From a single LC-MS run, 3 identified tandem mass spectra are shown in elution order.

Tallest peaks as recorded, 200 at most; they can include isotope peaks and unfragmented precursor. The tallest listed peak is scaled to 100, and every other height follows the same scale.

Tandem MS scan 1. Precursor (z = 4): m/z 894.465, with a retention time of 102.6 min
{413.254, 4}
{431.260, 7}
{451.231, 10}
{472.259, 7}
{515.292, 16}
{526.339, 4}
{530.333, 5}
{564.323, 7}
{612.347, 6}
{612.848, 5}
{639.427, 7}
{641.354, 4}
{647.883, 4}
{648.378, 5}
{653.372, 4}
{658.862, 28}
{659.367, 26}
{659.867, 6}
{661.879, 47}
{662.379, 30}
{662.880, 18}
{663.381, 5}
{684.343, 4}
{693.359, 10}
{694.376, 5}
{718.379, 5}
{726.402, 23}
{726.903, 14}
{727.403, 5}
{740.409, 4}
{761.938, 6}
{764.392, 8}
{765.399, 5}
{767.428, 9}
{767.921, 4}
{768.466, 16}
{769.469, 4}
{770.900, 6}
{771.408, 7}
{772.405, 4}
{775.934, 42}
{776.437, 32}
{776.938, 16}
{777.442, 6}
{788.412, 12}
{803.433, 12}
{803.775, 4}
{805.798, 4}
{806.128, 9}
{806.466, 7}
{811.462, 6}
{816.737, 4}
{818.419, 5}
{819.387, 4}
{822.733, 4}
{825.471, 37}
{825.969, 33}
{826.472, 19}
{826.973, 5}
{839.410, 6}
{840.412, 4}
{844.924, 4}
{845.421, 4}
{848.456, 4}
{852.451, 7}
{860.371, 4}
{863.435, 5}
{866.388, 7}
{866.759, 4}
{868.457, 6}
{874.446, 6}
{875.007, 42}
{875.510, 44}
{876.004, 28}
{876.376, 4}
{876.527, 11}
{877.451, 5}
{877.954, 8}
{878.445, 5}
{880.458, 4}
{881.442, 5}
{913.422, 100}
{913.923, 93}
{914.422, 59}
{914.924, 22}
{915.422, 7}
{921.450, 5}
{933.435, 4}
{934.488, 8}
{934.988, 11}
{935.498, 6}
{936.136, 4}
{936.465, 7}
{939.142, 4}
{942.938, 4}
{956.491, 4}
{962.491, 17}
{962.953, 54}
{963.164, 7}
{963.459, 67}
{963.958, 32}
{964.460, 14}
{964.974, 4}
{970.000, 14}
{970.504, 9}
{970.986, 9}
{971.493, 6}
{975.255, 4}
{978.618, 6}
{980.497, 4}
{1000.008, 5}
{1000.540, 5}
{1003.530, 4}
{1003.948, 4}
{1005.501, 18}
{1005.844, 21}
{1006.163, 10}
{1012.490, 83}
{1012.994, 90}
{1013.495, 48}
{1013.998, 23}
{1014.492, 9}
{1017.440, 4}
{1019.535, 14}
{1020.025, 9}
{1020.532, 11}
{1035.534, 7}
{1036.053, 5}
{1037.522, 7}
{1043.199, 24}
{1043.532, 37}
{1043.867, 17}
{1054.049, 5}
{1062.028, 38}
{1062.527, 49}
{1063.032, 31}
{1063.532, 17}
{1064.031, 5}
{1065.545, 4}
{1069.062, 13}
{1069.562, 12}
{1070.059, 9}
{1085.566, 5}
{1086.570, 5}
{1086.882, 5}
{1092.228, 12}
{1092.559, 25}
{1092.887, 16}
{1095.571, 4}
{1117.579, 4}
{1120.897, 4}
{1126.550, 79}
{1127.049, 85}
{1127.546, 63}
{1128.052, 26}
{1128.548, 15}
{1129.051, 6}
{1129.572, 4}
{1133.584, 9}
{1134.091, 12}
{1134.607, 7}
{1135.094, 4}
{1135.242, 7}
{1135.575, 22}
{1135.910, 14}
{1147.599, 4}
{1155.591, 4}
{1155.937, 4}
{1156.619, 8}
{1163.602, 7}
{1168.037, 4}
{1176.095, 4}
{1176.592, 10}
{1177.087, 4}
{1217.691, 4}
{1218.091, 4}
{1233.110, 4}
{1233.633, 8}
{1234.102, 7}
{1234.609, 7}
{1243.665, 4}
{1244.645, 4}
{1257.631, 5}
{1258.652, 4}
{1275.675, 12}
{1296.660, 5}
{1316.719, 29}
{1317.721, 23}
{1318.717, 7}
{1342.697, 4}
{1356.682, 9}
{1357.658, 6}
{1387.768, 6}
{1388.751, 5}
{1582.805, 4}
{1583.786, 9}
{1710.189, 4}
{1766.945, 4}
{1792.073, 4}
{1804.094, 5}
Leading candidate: KAGGVILEPIMNVEVVVPEEYLGDTMGDLSSRR picked at isotope +1 (confidence 90%)
Residues whose order the peaks leave open: K1-V5, P9-I10, P18-T25, M26-R33
Peak labels:
913.422 → y16++
913.923 → y16++ isotope
1012.994 → y18++ isotope
1127.049 → y20++ isotope
1012.490 → y18++
1126.550 → y20++
963.459 → y17++ isotope
1127.546 → y20++ 2nd isotope
914.422 → y16++ 2nd isotope
962.953 → y17++
1062.527 → y19++ isotope
1013.495 → y18++ 2nd isotope
661.879 → b13++
875.510 → b17++ isotope
875.007 → b17++
775.934 → b15++
1062.028 → y19++
825.471 → b16++
825.969 → b16++ isotope
776.437 → b15++ isotope
963.958 → y17++ 2nd isotope
1063.032 → y19++ 2nd isotope
662.379 → b13++ isotope
876.004 → b17++ 2nd isotope
1128.052 → y20++ 3rd isotope
1013.998 → y18++ 3rd isotope
726.402 → b14++
914.924 → y16++ 3rd isotope
826.472 → b16++ 2nd isotope
662.880 → b13++ 2nd isotope
1063.532 → y19++ 3rd isotope
776.938 → b15++ 2nd isotope
768.466 → b8
726.903 → b14++ isotope
964.460 → y17++ 3rd isotope
1176.592 → y21++ isotope
767.428 → b15-NH3++
936.465 → y25+++ isotope
639.427 → b7
978.618 → b10
612.347 → b12++
777.442 → b15++ 3rd isotope
826.973 → b16++ 3rd isotope
921.450 → y8
663.381 → b13++ 3rd isotope
727.403 → b14++ 2nd isotope
612.848 → b12++ isotope
413.254 → b5
684.343 → internal-PIMNVE
769.469 → b8 isotope
526.339 → b6
1176.095 → y21++
936.136 → y25+++
1177.087 → y21++ 2nd isotope
653.372 → b13-NH3++
1233.110 → y22++

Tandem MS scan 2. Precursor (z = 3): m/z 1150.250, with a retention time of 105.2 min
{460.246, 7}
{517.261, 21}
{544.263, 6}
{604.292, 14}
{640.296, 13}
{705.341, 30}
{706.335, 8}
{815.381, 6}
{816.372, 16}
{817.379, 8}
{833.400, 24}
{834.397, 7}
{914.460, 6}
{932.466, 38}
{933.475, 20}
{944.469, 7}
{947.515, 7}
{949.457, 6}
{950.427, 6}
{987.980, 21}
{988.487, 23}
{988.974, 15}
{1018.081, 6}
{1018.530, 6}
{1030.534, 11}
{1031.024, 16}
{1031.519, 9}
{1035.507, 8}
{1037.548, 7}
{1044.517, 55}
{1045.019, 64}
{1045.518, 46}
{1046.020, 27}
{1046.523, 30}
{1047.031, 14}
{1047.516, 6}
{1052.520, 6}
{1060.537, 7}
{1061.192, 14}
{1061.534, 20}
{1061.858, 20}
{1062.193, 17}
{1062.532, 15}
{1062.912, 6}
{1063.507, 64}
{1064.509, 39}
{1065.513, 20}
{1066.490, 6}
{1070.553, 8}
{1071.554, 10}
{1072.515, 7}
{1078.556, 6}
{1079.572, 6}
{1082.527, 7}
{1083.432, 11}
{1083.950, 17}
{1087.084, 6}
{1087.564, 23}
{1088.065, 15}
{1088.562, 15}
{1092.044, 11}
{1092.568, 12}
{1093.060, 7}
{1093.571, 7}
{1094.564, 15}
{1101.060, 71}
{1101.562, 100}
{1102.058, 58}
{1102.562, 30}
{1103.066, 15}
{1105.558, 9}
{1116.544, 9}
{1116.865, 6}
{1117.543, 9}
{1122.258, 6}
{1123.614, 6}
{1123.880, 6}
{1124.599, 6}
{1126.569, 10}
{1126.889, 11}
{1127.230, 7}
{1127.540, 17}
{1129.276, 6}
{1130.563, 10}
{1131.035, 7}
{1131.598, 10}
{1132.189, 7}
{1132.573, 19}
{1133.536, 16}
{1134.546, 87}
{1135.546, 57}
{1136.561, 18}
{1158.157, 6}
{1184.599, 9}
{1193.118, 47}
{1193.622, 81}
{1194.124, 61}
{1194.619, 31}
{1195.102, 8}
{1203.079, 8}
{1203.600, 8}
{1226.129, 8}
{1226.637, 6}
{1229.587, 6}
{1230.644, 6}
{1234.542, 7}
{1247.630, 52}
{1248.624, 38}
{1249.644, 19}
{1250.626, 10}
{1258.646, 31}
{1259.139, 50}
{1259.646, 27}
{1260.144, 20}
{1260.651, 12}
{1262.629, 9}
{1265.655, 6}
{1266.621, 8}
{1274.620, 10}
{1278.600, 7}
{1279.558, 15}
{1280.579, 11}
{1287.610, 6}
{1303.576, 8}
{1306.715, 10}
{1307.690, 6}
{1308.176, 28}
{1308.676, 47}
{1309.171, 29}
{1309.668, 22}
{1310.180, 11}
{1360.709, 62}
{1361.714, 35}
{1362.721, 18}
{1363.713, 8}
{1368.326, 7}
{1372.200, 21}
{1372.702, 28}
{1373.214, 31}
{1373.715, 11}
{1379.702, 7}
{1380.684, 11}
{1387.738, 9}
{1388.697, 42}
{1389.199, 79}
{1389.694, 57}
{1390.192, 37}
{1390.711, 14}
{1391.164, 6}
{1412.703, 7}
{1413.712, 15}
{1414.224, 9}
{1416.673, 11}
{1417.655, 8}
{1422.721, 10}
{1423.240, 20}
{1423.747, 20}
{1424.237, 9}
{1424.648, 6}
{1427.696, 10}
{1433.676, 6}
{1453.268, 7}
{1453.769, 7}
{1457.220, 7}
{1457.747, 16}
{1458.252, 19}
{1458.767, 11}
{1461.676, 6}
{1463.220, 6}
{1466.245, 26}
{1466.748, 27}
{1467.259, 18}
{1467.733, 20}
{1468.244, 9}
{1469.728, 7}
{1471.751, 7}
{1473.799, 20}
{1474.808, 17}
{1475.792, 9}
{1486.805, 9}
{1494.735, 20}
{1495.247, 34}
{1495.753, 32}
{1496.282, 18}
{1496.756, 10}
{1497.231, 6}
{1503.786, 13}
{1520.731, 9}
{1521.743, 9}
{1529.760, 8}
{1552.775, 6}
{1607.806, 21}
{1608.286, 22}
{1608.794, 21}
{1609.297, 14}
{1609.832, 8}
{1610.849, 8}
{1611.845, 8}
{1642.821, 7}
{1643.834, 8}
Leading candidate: ALEETKPFKDDFVSTEHLLLAMVQTSGPESK picked at isotope +1 (confidence 99%)
Residues whose order the peaks leave open: A1-T5, P7-F8, K9-D11, F12-S14, T15-H17, P28-K31
Peak labels:
1101.562 → b19++ isotope
1134.546 → y11
1193.622 → b21++ isotope
1389.199 → y25++ isotope
1101.060 → b19++
1063.507 → y10
1045.019 → b18++ isotope
1360.709 → y13
1194.124 → b21++ 2nd isotope
1102.058 → b19++ 2nd isotope
1389.694 → y25++ 2nd isotope
1135.546 → y11 isotope
1044.517 → b18++
1247.630 → y12
1259.139 → b22++ isotope
1193.118 → b21++
1308.676 → b23++ isotope
1045.518 → b18++ 2nd isotope
1388.697 → y25++
1064.509 → y10 isotope
1248.624 → y12 isotope
932.466 → y9
1390.192 → y25++ 3rd isotope
1361.714 → y13 isotope
1373.214 → b24++ 2nd isotope
1194.619 → b21++ 3rd isotope
1258.646 → b22++
1102.562 → b19++ 3rd isotope
705.341 → y7
1309.171 → b23++ 2nd isotope
1372.702 → b24++ isotope
1308.176 → b23++
1259.646 → b22++ 2nd isotope
1466.748 → b26++ isotope
1046.020 → b18++ 3rd isotope
1466.245 → b26++
833.400 → y8
1087.564 → y20++
988.487 → b17++ isotope
1309.668 → b23++ 3rd isotope
517.261 → y5
987.980 → b17++
1372.200 → b24++
1607.806 → b14
1260.144 → b22++ 3rd isotope
933.475 → y9 isotope
1473.799 → y14
1065.513 → y10 2nd isotope
1249.644 → b22-H2O++
1458.252 → b26-NH3++ isotope
1362.721 → y13 2nd isotope
1467.259 → b26++ 2nd isotope
1474.808 → y14 isotope
816.372 → y8-NH3
1457.747 → b26-NH3++
1088.065 → y20++ isotope
1413.712 → b25-H2O++
1088.562 → y20++ 2nd isotope
604.292 → y6
1373.715 → b24++ 3rd isotope
1092.044 → b19-H2O++
1274.620 → b11
1422.721 → b25++
1117.543 → y11-H2O isotope
1184.599 → b21-NH3++
1116.544 → y11-H2O
1414.224 → b25-H2O++ isotope
1035.507 → b18-H2O++
1266.621 → y23++
1363.713 → y13 3rd isotope
817.379 → y8-NH3 isotope
460.246 → y4
1457.220 → b26-H2O++
834.397 → y8 isotope
1642.821 → b30-NH3++
1379.702 → y25-H2O++
914.460 → y9-H2O
544.263 → b5
1078.556 → y20-H2O++
815.381 → y8-H2O

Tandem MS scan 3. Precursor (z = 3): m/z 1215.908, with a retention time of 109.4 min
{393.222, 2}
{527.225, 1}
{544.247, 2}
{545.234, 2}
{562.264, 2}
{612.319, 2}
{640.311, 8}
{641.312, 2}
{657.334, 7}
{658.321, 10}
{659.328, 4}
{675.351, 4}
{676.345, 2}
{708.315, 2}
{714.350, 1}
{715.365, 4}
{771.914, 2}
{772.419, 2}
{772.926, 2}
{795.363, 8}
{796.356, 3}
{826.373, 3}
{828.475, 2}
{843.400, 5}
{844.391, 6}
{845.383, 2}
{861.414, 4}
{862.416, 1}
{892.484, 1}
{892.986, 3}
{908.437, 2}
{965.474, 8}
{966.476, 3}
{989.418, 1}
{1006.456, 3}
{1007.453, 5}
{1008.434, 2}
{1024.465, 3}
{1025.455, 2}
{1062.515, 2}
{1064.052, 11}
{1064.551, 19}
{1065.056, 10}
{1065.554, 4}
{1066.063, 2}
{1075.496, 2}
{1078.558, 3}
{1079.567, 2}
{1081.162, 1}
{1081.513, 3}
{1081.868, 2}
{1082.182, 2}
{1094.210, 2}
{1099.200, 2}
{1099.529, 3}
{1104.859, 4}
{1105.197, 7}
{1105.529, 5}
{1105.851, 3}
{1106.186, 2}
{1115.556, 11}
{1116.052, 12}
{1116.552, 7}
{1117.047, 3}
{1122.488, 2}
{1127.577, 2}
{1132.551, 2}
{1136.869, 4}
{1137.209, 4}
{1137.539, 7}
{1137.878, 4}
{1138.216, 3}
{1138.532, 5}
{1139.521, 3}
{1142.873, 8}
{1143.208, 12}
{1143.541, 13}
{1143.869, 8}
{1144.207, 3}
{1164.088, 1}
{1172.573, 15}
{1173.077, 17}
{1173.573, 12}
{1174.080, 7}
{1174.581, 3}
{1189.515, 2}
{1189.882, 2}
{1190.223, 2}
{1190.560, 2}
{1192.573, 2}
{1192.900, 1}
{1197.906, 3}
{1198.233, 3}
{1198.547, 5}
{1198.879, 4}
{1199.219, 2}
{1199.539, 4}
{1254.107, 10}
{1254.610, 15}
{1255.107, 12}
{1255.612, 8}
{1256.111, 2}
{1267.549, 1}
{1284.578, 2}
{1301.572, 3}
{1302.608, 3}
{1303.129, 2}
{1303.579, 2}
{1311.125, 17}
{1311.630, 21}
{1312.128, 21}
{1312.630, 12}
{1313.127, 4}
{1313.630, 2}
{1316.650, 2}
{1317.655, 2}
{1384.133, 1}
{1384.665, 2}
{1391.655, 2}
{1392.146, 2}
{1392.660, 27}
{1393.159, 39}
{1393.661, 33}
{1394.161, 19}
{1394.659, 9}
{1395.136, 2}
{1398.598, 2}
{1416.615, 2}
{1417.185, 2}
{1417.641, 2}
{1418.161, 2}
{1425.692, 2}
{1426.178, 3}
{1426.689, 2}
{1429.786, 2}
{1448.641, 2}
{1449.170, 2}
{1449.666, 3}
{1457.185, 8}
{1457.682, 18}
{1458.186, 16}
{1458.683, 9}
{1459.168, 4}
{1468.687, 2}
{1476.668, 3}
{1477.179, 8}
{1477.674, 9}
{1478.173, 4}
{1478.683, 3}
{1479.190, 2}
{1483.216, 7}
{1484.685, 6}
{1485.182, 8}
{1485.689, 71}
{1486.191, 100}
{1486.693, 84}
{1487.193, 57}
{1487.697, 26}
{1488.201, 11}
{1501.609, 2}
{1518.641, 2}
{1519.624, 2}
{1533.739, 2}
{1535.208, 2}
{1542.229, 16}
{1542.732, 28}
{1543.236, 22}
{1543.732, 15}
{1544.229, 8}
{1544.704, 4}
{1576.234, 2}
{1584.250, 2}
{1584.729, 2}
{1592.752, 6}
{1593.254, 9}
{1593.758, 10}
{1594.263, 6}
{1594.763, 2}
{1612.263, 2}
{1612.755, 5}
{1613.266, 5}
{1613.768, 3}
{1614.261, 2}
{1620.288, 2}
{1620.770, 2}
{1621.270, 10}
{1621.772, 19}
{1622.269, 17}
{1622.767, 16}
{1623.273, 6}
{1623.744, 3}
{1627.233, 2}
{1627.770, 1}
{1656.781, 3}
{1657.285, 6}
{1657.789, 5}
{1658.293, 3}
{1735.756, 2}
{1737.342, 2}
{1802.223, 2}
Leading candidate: AFNAGTLGEYNYNCPMDQLLLTHLGISAEDFAR picked at isotope +1 (confidence 99%)
Residues whose order the peaks leave open: A1-F2, P15-D17, T22-H23, S27-D30, F31-R33
Peak labels:
1486.191 → y26++ isotope
1486.693 → y26++ 2nd isotope
1485.689 → y26++
1487.193 → y26++ 3rd isotope
1393.159 → y24++ isotope
1393.661 → y24++ 2nd isotope
1542.732 → y27++ isotope
1392.660 → y24++
1543.236 → y27++ 2nd isotope
1312.128 → y23++ 2nd isotope
1311.630 → y23++ isotope
1064.551 → y19++ isotope
1394.161 → y24++ 3rd isotope
1621.772 → y29++ isotope
1457.682 → y25++ isotope
1311.125 → y23++
1622.269 → y29++ 2nd isotope
1173.077 → y21++ isotope
1458.186 → y25++ 2nd isotope
1542.229 → y27++
1622.767 → y29++ 3rd isotope
1543.732 → y27++ 3rd isotope
1172.573 → y21++
1254.610 → y22++ isotope
1143.541 → y31+++ 2nd isotope
1173.573 → y21++ 2nd isotope
1312.630 → y23++ 3rd isotope
1143.208 → y31+++ isotope
1116.052 → y20++ isotope
1255.107 → y22++ 2nd isotope
1064.052 → y19++
1115.556 → y20++
1621.270 → y29++
1065.056 → y19++ 2nd isotope
1254.107 → y22++
658.321 → b7-NH3
1593.758 → y28++ 2nd isotope
1458.683 → y25++ 3rd isotope
1477.674 → y26-NH3++ isotope
1593.254 → y28++ isotope
1457.185 → y25++
965.474 → y9
1143.869 → y31+++ 3rd isotope
1142.873 → y31+++
1477.179 → y26-NH3++
795.363 → y7
1255.612 → y22++ 3rd isotope
1105.197 → y30+++ isotope
1116.552 → y20++ 2nd isotope
1174.080 → y21++ 3rd isotope
657.334 → b7-H2O
1594.263 → y28++ 3rd isotope
1592.752 → y28++
1657.285 → y30++ isotope
844.391 → b9-NH3
1657.789 → y30++ 2nd isotope
1613.266 → y29-NH3++ isotope
843.400 → b9-H2O
1612.755 → y29-NH3++
1007.453 → b10-NH3
1105.529 → y30+++ 2nd isotope
861.414 → b9
1104.859 → y30+++
1065.554 → y19++ 3rd isotope
1478.173 → y26-NH3++ 2nd isotope
675.351 → b7
715.365 → y13++
659.328 → b7-NH3 isotope
1476.668 → y26-H2O++
1006.456 → b10-H2O
1478.683 → y26-NH3++ 3rd isotope
1078.558 → y10
1613.768 → y29-NH3++ 2nd isotope
966.476 → y9 isotope
892.986 → y16++ isotope
1658.293 → y30++ 3rd isotope
1024.465 → b10
1301.572 → b12
1117.047 → y20++ 3rd isotope
1302.608 → y23-NH3++
1656.781 → y30++
1284.578 → b12-NH3
1533.739 → y27-NH3++
1317.655 → y12 isotope
1448.641 → y25-NH3++
908.437 → y8
1425.692 → b26++
1612.263 → y29-H2O++
1584.250 → y28-NH3++
1316.650 → y12
545.234 → b6-NH3
1518.641 → b14
828.475 → y15++
771.914 → y14++
393.222 → y3
772.419 → y14++ isotope
562.264 → b6
1398.598 → b13-NH3
544.247 → b6-H2O
1079.567 → y10 isotope
1417.185 → b26-NH3++
772.926 → y14++ 2nd isotope
1501.609 → b14-NH3
1614.261 → y29-NH3++ 3rd isotope
892.484 → y16++
1384.133 → y24-NH3++
714.350 → b8-H2O
862.416 → b9 isotope

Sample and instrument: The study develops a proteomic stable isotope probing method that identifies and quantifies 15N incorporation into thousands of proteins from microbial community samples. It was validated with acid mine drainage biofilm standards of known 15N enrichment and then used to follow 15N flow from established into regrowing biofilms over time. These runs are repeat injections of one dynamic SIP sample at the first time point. Chemoautotrophic acid mine drainage biofilms grown in laboratory bioreactors with (15NH4)2SO4 as nitrogen source; whole-cell protein extract digested and analysed by LC-MS/MS on an LTQ Orbitrap Velos with Orbitrap MS2. Conditions of this sample: organism: acid mine drainage microbial community; material: biofilm; time: time point 0; setting: laboratory bioreactor, 40 °C, aerobic. Proteins were digested with trypsin. MS2 spectra: CID, acquired on LTQ Orbitrap Velos.